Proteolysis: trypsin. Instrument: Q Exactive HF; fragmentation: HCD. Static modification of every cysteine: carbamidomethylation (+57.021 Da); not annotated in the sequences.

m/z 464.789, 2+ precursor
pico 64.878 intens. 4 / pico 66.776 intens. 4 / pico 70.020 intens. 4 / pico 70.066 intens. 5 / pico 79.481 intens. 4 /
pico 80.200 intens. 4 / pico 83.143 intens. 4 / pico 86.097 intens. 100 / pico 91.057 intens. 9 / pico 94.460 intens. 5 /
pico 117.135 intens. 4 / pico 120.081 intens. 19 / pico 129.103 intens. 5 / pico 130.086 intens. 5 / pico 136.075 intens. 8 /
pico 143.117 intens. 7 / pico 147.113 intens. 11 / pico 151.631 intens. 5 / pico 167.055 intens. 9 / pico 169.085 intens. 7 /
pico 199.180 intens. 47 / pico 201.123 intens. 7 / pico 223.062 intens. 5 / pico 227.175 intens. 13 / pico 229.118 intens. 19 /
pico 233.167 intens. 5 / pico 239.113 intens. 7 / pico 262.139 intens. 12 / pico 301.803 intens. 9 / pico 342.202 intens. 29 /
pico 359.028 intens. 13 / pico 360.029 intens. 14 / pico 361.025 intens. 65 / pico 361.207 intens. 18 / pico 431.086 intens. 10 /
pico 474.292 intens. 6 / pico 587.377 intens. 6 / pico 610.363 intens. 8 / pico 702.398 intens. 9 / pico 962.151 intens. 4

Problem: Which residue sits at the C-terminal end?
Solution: Lysine, written K.

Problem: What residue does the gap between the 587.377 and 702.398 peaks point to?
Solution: Difference 115.021, in line with aspartate (D) (residue mass 115.027).

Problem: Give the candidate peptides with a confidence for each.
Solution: LLDLLVDK (prob. 99%)

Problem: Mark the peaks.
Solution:
86.097,immonium L/I
129.103,y1-18
130.086,y1-17
147.113,y1
199.180,a2
201.123,internal LD-28
227.175,b2
229.118,internal LD
262.139,y2
342.202,b3
361.207,y3
474.292,y4
587.377,y5
702.398,y6

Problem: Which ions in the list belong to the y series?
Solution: y1, y2, y3, y4, y5 and y6.

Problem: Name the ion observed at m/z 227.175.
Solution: Peak m/z 227.175 -> b2: the first 2 residues (LL), charge 1+.

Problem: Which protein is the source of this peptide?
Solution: ATPase family AAA domain containing 2B (ATAD2B, A0AAA9SKQ9, Bos taurus), residues 1404 to 1411 (other genes whose proteins hold it: 1).

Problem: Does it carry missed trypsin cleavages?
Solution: The peptide contains none.